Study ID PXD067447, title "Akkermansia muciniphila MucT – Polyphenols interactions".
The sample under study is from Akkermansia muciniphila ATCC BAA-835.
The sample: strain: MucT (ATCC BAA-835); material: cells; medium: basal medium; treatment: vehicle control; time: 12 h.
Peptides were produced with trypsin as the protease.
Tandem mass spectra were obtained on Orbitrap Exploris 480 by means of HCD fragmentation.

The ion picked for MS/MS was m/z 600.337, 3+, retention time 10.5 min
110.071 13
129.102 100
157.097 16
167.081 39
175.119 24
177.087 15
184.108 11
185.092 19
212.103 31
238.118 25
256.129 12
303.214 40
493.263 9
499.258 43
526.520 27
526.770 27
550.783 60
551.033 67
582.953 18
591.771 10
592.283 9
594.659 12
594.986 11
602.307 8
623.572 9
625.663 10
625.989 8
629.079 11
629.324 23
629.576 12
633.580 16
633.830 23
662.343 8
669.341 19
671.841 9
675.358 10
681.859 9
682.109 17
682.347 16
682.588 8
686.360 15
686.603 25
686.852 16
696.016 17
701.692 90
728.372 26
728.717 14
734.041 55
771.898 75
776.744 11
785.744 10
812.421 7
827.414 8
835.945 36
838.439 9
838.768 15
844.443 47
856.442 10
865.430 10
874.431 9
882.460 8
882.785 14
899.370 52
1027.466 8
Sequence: KKSIELDRTVGPNGER
Assignment confidence: 90%
Also possible: none close
Modified residues: none
Elemental formula: C75H131N25O26
Calculated monoisotopic mass: 1797.9697 Da
Protein: Type II and III secretion system protein (Amuc_1098, B2UR39)
Organism: Akkermansia muciniphila
Residues the ladder does not order: S3-I4, E5-L6, R8-T9, V10-P12, N13-E15
Fragment ions:
110.071 13 none
129.102 100 b2++
157.097 16 none
167.081 39 none
175.119 24 y1+
177.087 15 none
184.108 11 none
185.092 19 none
212.103 31 none
238.118 25 y4++
256.129 12 none
303.214 40 none
493.263 9 y9++
499.258 43 none
526.520 27 none
526.770 27 none
550.783 60 y10++
551.033 67 none
582.953 18 none
591.771 10 none
592.283 9 none
594.659 12 precursor-NH3+++
594.986 11 none
602.307 8 none
623.572 9 none
625.663 10 none
625.989 8 none
629.079 11 none
629.324 23 none
629.576 12 none
633.580 16 none
633.830 23 none
662.343 8 none
669.341 19 none
671.841 9 y12++
675.358 10 none
681.859 9 none
682.109 17 none
682.347 16 none
682.588 8 none
686.360 15 none
686.603 25 none
686.852 16 none
696.016 17 none
701.692 90 none
728.372 26 y7+
728.717 14 none
734.041 55 none
771.898 75 y14++
776.744 11 none
785.744 10 none
812.421 7 none
827.414 8 none
835.945 36 y15++
838.439 9 none
838.768 15 none
844.443 47 none
856.442 10 none
865.430 10 none
874.431 9 none
882.460 8 none
882.785 14 none
899.370 52 none
1027.466 8 none